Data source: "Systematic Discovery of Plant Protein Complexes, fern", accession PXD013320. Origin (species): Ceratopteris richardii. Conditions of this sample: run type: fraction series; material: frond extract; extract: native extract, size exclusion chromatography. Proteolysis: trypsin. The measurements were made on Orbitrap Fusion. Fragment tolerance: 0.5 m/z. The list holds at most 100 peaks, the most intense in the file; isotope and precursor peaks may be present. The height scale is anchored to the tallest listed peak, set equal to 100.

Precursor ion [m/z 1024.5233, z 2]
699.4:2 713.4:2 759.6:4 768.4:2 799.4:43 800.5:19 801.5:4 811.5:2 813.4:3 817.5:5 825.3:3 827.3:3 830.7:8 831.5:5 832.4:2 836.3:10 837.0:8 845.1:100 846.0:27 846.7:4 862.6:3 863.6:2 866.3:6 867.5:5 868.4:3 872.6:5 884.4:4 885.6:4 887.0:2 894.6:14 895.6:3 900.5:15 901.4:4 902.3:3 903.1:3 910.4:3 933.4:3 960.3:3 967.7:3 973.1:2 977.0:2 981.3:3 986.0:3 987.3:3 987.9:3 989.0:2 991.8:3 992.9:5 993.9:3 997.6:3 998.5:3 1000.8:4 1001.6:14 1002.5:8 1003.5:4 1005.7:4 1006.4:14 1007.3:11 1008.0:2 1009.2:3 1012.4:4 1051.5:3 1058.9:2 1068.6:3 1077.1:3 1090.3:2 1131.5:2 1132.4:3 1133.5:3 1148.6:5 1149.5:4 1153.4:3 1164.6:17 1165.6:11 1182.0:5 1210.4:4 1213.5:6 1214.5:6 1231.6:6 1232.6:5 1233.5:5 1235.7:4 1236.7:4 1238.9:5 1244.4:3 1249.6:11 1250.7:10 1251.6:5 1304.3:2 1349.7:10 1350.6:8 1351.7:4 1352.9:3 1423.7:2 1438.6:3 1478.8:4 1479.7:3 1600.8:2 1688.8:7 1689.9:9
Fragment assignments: y8 799.4; y9 +T 900.5; y10 +T 1001.6; y11 +Y 1164.6; y12 +A 1235.7; y13 +N 1349.7; y14 +E 1478.8; y16 +PL 1688.8; y16(2+) 845.1; y17(2+) +V 894.6; b7 813.4; b8 +A 884.4; b10 +YT 1148.6; b11 +T 1249.6; b8-H2O 866.3; b10-NH3 1131.5; b11-H2O 1231.6; y8 M+1 800.5; y9 M+1 901.4; y10 M+1 1002.5; b10 M+1 1149.5; y11 M+1 1165.6; y12 M+1 1236.7; b11 M+1 1250.7; y13 M+1 1350.6; y14 M+1 1479.7; y16 M+1 1689.9
Sequence: EMVPLENAYTTPGSLAQVK
Certainty: near certain
Other candidates: none in contention
Mods: none
Elemental formula: C90H146N22O30S
Theoretical neutral mass: 2047.0296 Da
Bonds covered: 9 of 18
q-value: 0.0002
Protein: FAD-binding FR-type domain-containing protein (KP509_26G038500, A0A8T2RK59)
Location: 134-152
Taxon: Ceratopteris richardii
Precursor neutral mass: 2047.032 Da
Order not fixed by the main ion series: E1-M2, P4-L5, P12-K19